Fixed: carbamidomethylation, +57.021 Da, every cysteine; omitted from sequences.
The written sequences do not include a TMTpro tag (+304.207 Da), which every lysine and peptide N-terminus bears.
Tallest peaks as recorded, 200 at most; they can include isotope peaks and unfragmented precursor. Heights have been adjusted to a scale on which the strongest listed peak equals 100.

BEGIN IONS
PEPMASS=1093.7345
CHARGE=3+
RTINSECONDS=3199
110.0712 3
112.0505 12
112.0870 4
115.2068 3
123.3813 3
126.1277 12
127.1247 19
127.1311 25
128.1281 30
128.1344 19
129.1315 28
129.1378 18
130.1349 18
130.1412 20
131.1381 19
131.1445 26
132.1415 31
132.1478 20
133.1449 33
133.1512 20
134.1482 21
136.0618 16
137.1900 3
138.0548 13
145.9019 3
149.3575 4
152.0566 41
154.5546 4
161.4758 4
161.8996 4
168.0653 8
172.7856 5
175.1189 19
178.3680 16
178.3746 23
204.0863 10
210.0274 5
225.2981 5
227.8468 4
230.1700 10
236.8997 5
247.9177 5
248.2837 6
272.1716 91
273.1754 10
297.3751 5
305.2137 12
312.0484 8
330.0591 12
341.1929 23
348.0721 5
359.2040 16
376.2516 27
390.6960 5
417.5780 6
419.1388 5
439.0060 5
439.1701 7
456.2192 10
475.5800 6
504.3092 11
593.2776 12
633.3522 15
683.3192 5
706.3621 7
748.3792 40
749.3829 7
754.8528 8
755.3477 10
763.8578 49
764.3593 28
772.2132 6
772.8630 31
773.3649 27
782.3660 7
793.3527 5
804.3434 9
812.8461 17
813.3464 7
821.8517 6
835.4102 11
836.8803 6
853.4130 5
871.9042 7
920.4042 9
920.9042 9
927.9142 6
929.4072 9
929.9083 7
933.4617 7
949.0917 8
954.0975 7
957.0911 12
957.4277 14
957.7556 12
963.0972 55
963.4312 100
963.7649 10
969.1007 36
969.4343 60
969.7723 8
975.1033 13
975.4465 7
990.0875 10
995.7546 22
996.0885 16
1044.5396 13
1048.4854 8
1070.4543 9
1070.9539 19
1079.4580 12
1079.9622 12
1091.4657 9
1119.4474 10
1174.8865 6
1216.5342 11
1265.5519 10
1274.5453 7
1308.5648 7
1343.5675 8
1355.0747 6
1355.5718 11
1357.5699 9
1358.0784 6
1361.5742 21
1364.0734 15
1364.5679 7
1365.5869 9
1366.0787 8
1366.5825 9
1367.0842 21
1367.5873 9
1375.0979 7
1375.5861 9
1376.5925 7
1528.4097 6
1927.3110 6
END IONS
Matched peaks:
110.0712 → immonium H
112.0870 → immonium R-NH3
126.1277 → reporter ion
127.1247 → reporter ion
127.1311 → reporter ion
128.1281 → reporter ion
128.1344 → reporter ion
129.1315 → reporter ion
129.1378 → reporter ion
130.1349 → reporter ion
130.1412 → reporter ion
131.1381 → reporter ion
131.1445 → reporter ion
132.1415 → reporter ion
132.1478 → reporter ion
133.1449 → reporter ion
133.1512 → reporter ion
134.1482 → reporter ion
175.1189 → y1
272.1716 → y2
273.1754 → y2+i
305.2137 → tag ion
341.1929 → y3-H3PO4
376.2516 → b1
439.1701 → y3
456.2192 → y4-H3PO4
504.3092 → b2
593.2776 → y5-H3PO4
633.3522 → b3
706.3621 → y6-H3PO4
748.3792 → b4
749.3829 → b4+i
804.3434 → y6
835.4102 → y7-H3PO4
933.4617 → b6
1048.4854 → b7
1361.5742 → b10-H3PO4
Best hit: AQEDGQDS[Phospho]EDGPRGGS[Phospho]S[Phospho]EELHDS[Phospho]PR, probability 0.95
Mods: phosphorylation on S8, phosphorylation on S16, phosphorylation on S17 and phosphorylation on S23
Calculated monoisotopic mass: 3278.1801 Da
Error: +0.5 ppm
Share of listed intensity explained: 37%
Backbone bonds with an ion: 10 of 24
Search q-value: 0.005
Source protein: Hepatoma-derived growth factor-related protein 2 (Hdgfl2, Q3UMU9)
Protein's organism: Mus musculus
Observed mass: 3278.182 Da
Residues whose order the peaks leave open: G5-Q6, S8-E19, L20-D22

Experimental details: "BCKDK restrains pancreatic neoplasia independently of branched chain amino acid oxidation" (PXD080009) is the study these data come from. Sample species: Mus musculus. Sample details: material: pancreas tissue; extract: phosphopeptide enrichment (Fe-NTA). The peptides come from proteins digested with trypsin. The measurements used Orbitrap Fusion Lumos as the mass spectrometer and HCD for fragmentation.